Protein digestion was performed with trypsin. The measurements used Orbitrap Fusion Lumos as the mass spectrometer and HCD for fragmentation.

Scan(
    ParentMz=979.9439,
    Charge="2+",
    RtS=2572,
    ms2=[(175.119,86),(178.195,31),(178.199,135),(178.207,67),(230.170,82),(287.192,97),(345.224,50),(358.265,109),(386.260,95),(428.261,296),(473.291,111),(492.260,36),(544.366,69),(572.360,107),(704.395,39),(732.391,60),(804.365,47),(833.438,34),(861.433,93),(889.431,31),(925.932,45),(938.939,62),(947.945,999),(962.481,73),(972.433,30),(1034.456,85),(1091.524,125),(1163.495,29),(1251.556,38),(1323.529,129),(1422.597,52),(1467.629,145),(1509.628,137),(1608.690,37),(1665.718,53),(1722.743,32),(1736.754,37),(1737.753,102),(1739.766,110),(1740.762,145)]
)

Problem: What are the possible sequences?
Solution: [+229.1629]-GVSVC[+57.0215]ETEC[+57.0215]TDM[+15.9949]GLR
Chance of being right: 99%

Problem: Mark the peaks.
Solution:
y(1): 175.12
whole tag: 230.17
b(1): 287.19
y(3): 345.22
a(2): 358.27
b(2): 386.26
y(4)-CH4SO: 428.26
b(3): 473.29
y(4): 492.26
a(4): 544.37
b(4): 572.36
a(5): 704.40
b(5): 732.39
y(7)-CH4SO: 804.37
a(6): 833.44
b(6): 861.43
parent-CH4SO 2+: 947.95
b(7): 962.48
y(9)-CH4SO: 1034.46
b(8): 1091.52
y(10)-CH4SO: 1163.50
b(9): 1251.56
y(11)-CH4SO: 1323.53
y(12)-CH4SO: 1422.60
b(11): 1467.63
y(13)-CH4SO: 1509.63
y(14)-CH4SO: 1608.69

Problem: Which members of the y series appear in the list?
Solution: y1, y3 and y4.

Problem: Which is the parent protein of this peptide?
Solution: Mitochondrial amidoxime reducing component 2 (Mtarc2, Q922Q1), residues 70 to 84.

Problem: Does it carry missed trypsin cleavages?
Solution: The peptide contains none.

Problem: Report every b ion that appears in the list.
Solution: b1, b2, b3, b4, b5, b6, b7, b8, b9 and b11.